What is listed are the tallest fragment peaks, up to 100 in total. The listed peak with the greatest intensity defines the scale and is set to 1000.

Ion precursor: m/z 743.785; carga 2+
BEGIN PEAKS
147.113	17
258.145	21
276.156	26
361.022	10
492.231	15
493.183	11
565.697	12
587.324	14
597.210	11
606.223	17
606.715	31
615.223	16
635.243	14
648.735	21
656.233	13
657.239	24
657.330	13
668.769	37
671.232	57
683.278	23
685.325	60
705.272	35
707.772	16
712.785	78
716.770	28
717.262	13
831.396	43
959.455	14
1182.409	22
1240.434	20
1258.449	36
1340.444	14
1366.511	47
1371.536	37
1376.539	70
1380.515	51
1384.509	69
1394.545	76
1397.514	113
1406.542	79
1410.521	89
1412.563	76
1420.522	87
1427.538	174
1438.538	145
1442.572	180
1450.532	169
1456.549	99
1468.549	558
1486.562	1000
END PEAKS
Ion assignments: 147.113 [y1 +K], 276.156 [y2 +E], 492.231 [y4 +SE], 565.697 [y9^2], 1258.449 [y10 +Q], 1371.536 [y11 +L], 685.325 [b6], 1340.444 [b11], 258.145 [y2-18], 1240.434 [y10-18], 597.210 [b10-18^2], 657.330 [a6], 1486.562 [prec]
Proposed peptide: DLQGRDEQSEEK with an iron(III) ion in place of three protons (+52.911 Da); the site is not settled
Assignment confidence: 40%
Precursor neutral mass: 1485.555 Da

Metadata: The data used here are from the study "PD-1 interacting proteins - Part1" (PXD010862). Sample organism: Mus musculus. The sample: material: CD4+ effector T cells; extract: Strep-Tactin affinity purification of PD-1 complexes. Cleaved with trypsin. Instrument | Orbitrap Fusion Lumos. Fragments with a clear isotope pattern were recalculated as singly charged ions.